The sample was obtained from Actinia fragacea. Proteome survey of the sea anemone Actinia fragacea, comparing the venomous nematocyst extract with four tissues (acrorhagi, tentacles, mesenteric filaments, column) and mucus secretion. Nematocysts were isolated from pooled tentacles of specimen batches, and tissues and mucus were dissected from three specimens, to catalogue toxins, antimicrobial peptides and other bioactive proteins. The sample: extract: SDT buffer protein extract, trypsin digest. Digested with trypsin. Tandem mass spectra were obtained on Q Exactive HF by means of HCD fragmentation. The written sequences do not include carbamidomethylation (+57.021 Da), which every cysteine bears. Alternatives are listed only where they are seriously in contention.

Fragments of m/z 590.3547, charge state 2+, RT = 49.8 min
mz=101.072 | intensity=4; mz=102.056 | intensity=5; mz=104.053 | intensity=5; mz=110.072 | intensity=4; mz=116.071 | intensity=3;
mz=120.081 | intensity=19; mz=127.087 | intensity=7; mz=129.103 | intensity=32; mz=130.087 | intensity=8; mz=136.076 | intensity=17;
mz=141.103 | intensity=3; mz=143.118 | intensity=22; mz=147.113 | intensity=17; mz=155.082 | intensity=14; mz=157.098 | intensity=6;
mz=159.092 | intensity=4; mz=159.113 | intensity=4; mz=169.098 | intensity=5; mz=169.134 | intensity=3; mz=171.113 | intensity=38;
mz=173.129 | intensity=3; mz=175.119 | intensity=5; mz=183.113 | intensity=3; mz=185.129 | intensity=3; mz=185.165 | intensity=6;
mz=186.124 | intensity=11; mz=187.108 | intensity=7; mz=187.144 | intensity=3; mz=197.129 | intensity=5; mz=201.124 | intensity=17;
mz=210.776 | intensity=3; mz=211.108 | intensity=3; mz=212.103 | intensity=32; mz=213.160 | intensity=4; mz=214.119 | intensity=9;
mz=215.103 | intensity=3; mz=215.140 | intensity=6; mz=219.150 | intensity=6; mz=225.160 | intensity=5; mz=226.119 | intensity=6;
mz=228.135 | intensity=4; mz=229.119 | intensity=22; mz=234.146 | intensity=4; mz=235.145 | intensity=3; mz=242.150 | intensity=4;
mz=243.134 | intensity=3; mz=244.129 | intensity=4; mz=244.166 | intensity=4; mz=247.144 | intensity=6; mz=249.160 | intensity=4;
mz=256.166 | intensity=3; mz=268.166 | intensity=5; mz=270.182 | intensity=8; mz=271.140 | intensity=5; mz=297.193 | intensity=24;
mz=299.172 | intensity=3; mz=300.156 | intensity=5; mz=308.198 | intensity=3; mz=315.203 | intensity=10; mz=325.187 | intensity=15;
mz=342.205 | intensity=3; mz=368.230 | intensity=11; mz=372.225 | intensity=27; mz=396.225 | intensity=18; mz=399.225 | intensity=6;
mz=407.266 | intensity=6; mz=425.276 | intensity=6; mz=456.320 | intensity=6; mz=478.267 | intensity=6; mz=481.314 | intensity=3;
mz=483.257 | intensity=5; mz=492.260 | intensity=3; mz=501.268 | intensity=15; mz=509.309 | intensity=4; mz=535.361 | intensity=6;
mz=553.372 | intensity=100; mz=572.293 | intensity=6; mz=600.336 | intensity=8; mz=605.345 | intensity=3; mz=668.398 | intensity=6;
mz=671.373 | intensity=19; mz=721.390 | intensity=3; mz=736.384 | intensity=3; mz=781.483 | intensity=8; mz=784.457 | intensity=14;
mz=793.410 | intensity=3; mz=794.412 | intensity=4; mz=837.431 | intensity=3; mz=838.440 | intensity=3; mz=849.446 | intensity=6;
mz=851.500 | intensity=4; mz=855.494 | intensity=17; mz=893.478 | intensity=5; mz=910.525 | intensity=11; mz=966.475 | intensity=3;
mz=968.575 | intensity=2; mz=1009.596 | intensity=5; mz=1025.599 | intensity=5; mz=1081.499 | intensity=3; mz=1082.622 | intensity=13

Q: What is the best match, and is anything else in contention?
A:
* VAVEIDPPLVK - firm, 99%

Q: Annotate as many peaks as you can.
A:
m/z 553.372: y5
m/z 171.113: b2
m/z 129.103: y1-H2O
m/z 143.118: a2
m/z 147.113: y1
m/z 910.525: y8
m/z 130.087: y1-NH3
m/z 781.483: y7
m/z 270.182: b3
m/z 407.266: PPLV internal
m/z 456.320: y4
m/z 668.398: y6
m/z 399.225: b4
m/z 300.156: AVE internal
m/z 102.056: immonium E
m/z 1009.596: y9
m/z 308.198: PPL internal
m/z 342.205: VEI internal
Another precursor seems to contribute: VDETMLSMVR (2+, m/z 590.79): y1 175.119, b2 215.103, y4 492.260, y5 605.345, y6 736.384, y7 837.431, y8 966.475, y9 1081.499